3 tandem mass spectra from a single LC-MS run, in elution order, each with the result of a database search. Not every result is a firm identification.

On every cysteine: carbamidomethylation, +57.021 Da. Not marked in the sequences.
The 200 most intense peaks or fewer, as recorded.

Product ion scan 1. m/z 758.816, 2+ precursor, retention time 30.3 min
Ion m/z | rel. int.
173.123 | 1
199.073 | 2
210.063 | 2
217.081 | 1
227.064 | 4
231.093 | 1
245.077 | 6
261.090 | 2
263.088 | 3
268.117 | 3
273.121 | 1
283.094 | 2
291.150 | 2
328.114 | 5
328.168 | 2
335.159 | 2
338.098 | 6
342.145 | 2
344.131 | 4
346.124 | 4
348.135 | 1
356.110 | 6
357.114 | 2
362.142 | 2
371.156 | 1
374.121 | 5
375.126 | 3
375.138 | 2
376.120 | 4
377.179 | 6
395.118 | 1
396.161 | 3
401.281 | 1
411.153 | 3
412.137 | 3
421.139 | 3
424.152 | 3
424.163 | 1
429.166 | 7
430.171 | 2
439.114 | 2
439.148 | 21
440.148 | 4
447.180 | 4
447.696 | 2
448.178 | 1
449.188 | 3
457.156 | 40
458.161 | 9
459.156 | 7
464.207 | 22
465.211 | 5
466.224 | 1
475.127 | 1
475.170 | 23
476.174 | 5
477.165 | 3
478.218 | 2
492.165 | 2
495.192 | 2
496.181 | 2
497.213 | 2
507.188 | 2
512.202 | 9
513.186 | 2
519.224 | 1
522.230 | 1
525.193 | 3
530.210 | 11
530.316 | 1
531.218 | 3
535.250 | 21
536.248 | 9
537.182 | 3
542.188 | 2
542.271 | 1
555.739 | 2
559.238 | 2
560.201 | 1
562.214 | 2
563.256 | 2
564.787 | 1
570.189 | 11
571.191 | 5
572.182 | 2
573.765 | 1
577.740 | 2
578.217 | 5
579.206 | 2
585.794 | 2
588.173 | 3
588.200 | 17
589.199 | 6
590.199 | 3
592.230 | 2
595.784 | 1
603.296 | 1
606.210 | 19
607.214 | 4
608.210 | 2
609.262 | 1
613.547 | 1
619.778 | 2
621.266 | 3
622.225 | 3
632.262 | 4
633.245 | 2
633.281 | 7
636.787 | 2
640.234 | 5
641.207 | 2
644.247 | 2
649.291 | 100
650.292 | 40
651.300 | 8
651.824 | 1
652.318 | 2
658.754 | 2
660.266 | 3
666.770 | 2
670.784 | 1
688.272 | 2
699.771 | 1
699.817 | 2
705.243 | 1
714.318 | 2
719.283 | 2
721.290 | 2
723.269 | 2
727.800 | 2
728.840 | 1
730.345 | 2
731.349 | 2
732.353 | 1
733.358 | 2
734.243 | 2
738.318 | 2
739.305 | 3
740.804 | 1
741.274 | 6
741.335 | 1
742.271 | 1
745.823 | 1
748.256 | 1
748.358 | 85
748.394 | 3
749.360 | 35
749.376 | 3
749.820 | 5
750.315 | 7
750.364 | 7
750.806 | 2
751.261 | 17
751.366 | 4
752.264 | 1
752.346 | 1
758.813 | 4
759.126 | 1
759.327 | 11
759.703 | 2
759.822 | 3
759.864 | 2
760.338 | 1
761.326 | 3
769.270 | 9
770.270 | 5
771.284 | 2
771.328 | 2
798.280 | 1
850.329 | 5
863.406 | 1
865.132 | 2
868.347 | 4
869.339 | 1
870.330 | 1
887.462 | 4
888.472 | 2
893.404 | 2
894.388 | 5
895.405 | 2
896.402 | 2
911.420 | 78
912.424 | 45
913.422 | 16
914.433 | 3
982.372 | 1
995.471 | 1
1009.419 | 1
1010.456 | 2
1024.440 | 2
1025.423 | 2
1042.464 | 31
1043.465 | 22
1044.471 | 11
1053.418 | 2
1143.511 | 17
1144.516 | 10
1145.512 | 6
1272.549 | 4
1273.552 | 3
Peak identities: nothing assigned
Interpretation: unassigned
Observed mass: 1515.617 Da

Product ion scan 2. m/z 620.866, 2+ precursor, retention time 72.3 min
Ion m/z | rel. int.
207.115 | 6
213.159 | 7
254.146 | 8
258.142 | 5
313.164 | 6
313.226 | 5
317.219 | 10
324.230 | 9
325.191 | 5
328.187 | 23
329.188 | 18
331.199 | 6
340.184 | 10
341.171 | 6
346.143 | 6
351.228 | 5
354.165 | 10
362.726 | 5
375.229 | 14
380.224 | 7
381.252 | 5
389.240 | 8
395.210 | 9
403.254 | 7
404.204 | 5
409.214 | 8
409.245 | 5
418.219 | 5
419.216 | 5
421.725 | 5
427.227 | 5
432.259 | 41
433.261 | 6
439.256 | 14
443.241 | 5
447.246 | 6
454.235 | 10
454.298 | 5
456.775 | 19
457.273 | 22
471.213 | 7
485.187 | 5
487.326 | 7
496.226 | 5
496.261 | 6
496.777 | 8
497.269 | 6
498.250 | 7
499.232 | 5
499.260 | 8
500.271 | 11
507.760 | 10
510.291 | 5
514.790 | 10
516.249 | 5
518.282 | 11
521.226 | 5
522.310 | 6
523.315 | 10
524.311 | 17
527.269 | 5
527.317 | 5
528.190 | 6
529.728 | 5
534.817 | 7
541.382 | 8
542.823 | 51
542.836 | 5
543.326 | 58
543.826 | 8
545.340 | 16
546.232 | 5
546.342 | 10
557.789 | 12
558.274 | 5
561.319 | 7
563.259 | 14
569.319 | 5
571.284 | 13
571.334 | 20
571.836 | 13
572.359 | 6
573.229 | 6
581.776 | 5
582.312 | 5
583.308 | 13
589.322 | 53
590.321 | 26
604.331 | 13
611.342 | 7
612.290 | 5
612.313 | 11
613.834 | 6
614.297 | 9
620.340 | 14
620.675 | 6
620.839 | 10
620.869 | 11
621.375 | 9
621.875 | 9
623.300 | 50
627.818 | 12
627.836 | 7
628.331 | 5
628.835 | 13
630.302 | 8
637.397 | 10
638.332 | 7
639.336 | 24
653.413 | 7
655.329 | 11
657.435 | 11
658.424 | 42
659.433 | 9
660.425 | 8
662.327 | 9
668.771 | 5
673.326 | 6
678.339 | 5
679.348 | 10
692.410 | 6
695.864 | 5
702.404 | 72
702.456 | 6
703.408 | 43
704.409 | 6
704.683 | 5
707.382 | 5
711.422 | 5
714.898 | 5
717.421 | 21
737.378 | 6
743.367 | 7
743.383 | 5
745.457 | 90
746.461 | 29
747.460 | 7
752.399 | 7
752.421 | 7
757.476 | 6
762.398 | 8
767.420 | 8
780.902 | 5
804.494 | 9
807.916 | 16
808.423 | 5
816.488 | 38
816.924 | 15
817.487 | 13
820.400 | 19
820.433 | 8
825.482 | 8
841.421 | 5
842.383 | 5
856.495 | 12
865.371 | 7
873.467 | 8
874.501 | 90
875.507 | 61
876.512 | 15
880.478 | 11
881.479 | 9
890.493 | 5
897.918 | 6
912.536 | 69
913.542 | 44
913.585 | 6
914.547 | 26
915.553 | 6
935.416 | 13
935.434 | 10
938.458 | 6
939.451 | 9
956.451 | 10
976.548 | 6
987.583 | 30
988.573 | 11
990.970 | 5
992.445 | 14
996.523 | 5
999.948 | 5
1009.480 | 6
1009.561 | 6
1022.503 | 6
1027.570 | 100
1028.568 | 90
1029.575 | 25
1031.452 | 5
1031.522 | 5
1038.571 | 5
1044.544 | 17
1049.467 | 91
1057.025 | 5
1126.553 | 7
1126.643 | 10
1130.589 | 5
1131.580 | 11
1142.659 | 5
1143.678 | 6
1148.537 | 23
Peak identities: 213.159 -> b2 | 258.142 -> y2-18 | 328.187 -> b3 | 389.240 -> y3 | 456.775 -> y8(2+) | 457.273 -> y8(2+)+i | 524.311 -> b5 | 637.397 -> b6 | 912.536 -> y8 | 913.542 -> y8+i | 914.547 -> y8+2i | 915.553 -> y8+3i | 1009.561 -> y9-18 | 1027.570 -> y9 | 1028.568 -> y9+i | 1029.575 -> y9+2i | 1126.643 -> y10
Interpretation: IVDPVLVDIEK selected as M+1 - 0.70
Observed mass: 1239.717 Da (M+1 peak)

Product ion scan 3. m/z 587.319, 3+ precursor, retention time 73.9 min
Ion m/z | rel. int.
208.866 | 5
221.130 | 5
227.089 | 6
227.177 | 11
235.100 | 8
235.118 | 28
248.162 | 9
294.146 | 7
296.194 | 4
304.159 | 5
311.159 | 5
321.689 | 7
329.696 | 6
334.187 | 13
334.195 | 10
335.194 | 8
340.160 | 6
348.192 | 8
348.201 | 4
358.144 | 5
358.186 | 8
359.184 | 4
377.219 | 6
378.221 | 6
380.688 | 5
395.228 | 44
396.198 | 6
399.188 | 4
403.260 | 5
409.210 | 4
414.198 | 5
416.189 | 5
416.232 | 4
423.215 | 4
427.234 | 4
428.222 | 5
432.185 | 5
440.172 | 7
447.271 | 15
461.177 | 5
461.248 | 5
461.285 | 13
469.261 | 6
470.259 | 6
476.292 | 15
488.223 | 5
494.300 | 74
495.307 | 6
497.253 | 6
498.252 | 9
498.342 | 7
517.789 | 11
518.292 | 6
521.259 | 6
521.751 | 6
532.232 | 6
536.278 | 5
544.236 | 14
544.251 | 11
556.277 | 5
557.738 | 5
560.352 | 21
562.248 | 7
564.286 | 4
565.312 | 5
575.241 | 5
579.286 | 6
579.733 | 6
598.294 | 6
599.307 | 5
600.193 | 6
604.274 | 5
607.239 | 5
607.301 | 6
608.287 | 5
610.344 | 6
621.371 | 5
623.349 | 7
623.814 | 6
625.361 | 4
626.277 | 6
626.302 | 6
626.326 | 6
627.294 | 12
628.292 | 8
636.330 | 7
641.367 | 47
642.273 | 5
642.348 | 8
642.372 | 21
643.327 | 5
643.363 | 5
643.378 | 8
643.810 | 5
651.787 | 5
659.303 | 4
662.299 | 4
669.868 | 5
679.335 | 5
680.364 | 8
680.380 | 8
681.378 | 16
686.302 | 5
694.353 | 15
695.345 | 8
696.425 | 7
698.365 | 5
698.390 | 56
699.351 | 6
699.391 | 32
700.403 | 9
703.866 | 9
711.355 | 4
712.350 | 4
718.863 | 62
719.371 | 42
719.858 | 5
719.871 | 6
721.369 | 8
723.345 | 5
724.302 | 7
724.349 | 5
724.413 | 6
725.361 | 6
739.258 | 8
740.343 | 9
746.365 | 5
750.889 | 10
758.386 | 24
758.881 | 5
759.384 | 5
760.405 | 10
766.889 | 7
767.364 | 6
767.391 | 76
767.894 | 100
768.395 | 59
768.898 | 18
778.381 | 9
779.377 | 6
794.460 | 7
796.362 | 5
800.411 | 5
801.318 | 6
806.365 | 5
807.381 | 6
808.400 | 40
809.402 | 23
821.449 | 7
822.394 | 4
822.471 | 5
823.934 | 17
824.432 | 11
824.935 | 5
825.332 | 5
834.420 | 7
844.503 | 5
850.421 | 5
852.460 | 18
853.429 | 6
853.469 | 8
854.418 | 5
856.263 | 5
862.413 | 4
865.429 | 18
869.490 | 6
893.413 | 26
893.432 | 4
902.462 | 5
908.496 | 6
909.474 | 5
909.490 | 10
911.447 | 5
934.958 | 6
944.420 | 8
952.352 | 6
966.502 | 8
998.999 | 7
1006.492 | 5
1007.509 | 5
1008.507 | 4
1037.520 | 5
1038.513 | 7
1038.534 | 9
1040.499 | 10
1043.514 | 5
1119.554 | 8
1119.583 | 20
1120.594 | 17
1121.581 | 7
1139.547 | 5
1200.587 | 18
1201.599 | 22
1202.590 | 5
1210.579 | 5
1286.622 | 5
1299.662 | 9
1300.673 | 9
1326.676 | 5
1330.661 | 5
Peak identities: 227.177 -> b2 | 235.118 -> internal PH | 248.162 -> y2 | 334.187 -> internal PHV | 348.192 -> internal VFT | 348.201 -> internal LPH | 377.219 -> y3-18 | 395.228 -> y3 | 447.271 -> internal LPHV | 461.285 -> b4 | 476.292 -> y4-18 | 494.300 -> y4 | 495.307 -> y4+i | 497.253 -> internal PHVY | 560.352 -> b5 | 623.349 -> y5-18 | 641.367 -> y5 | 642.372 -> y5+i | 643.378 -> y5+2i | 680.380 -> y6-18 | 698.390 -> y6 | 699.391 -> y6+i | 718.863 -> y12(2+) | 758.386 -> y13-18(2+) | 758.881 -> y13-18(2+)+i | 759.384 -> y13-18(2+)+2i | 767.391 -> y13(2+) | 767.894 -> y13(2+)+i | 768.395 -> y13(2+)+2i | 768.898 -> y13(2+)+3i | 794.460 -> y7-17 | 823.934 -> y14(2+) | 824.432 -> y14(2+)+i | 824.935 -> y14(2+)+2i | 852.460 -> b7 | 853.469 -> b7+i | 908.496 -> y8 | 1037.520 -> y9 | 1119.583 -> b10 | 1120.594 -> b10+i | 1200.587 -> y10 | 1201.599 -> y10+i | 1299.662 -> y11 | 1300.673 -> y11+i
Interpretation: LLPHVYEN[Ammonia-loss]IGFVFTK - 0.60
Observed mass: 1758.935 Da

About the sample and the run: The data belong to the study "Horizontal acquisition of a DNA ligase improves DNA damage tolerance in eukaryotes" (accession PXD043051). The analysed material came from Adineta vaga. Sample conditions: material: whole animal soluble protein extract. The proteins were cleaved with trypsin. Which instrument? timsTOF Pro.